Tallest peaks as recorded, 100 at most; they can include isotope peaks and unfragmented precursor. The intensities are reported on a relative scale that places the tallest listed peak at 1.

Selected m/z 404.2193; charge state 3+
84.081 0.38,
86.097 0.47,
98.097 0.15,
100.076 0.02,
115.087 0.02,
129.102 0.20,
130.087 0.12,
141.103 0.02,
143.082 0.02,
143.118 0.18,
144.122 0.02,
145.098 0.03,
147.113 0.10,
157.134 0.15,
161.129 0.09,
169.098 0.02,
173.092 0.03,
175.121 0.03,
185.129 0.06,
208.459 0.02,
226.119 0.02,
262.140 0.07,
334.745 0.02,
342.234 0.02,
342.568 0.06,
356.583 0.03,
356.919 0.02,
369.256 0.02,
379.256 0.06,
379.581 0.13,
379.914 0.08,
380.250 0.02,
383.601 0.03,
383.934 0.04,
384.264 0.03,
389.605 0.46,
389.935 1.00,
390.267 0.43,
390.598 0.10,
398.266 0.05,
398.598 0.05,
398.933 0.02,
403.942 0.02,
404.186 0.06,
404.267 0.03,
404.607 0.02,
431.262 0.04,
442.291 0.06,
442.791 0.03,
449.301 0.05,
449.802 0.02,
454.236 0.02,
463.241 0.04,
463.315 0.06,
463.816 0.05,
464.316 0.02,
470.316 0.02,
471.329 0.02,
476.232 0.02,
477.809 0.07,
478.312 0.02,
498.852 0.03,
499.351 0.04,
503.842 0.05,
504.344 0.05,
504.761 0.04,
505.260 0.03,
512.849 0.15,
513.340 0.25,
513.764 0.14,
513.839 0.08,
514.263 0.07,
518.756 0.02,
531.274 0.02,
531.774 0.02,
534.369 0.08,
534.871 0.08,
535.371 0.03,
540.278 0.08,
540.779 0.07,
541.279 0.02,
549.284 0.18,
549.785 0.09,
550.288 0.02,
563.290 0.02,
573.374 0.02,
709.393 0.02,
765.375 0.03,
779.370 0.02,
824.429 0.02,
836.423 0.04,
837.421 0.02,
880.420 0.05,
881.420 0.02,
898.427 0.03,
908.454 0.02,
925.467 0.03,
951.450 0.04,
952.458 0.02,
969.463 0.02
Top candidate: LATTDRYKDK (confident, 99%)
Modifications: none | Theoretical neutral mass: 1209.6354 Da
Fragment matches: {"84.081": "immonium K-NH3", "86.097": "immonium L/I", "129.102": "y1-H2O", "130.087": "y1-NH3", "147.113": "y1", "157.134": "a2", "185.129": "b2", "262.140": "y2", "454.236": "y7-H2O(2+)", "463.241": "y7(2+)", "504.761": "y8-H2O(2+)", "505.260": "y8-H2O(2+) M+1", "513.764": "y8(2+)", "514.263": "y8(2+) M+1", "540.278": "y9-H2O(2+)", "540.779": "y9-H2O(2+) M+1", "541.279": "y9-H2O(2+) M+2", "549.284": "y9(2+)", "549.785": "y9(2+) M+1", "550.288": "y9(2+) M+2", "563.290": "int(DRYK)", "709.393": "y5", "824.429": "y6", "908.454": "y7-NH3", "925.467": "y7"}

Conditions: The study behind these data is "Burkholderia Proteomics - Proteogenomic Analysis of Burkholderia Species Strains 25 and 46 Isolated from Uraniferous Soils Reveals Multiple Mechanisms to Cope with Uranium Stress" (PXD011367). Sampled organism(s): Burkholderia sp. H5.7(2011). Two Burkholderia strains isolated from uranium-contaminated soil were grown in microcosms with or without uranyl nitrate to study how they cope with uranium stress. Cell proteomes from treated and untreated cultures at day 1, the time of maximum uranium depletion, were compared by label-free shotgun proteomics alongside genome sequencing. The sample: strain: SRS-46; genome: SAMN08567954; material: cells; treatment: uranyl nitrate; dose: 1000 µM uranium; time: 1 day; medium: 4 M medium with 0.04% yeast extract. The enzyme used for digestion was trypsin. MS instrument: Q Exactive.